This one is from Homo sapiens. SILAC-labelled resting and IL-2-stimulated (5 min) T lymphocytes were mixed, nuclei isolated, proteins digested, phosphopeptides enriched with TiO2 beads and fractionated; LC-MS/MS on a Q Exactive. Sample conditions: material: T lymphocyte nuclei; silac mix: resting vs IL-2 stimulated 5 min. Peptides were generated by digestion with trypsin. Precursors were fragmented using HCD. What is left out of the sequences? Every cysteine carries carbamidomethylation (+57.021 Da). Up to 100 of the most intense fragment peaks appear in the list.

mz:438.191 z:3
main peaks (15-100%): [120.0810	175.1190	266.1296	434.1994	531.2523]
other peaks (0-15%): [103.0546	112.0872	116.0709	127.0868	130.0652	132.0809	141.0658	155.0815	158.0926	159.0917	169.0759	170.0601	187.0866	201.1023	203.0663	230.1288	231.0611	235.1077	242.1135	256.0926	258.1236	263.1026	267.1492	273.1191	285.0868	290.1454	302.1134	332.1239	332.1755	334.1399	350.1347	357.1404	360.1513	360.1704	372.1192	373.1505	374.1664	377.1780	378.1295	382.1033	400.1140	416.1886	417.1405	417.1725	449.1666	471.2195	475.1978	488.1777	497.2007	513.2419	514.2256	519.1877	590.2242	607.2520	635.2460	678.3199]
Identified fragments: 175.1190 -> y_1 +R, 290.1454 -> y_2 +D, 377.1780 -> y_3 +S, 434.1994 -> y_4 +G, 531.2523 -> y_5 +P, 266.1296 -> y_5++, 678.3199 -> y_6 +F, 258.1236 -> b_2 +AW, 373.1505 -> b_3 +D, 488.1777 -> b_4 +D, 635.2460 -> b_5 +F, 158.0926 -> y_1-NH3, 273.1191 -> y_2-NH3, 360.1513 -> y_3-NH3, 416.1886 -> y_4-H2O, 417.1725 -> y_4-NH3, 513.2419 -> y_5-H2O, 514.2256 -> y_5-NH3, 230.1288 -> a_2, 607.2520 -> a_5, 127.0868 -> int(PG-CO), 155.0815 -> int(PG), 203.0663 -> int(SD), 231.0611 -> int(DD), 235.1077 -> int(DF-CO), 242.1135 -> int(PGS), 263.1026 -> int(DF), 302.1134 -> int(WD), 357.1404 -> int(PGSD), 378.1295 -> int(DDF), 417.1405 -> int(WDD), 112.0872 -> imm R-NH3, 120.0810 -> imm F, 159.0917 -> imm W
Suggested sequence: AWDDFFPGSDR
Certainty: near certain
Modified residues: none
Formula: C60H77N15O19
Calculated monoisotopic mass: 1311.5520 Da
Cleavages seen: 9 of 10
Source protein: PRA1 family protein 3 (ARL6IP5, O75915)
Taxon: Homo sapiens
Observed mass: 1311.551 Da
Order not shown by the fragments: A1-W2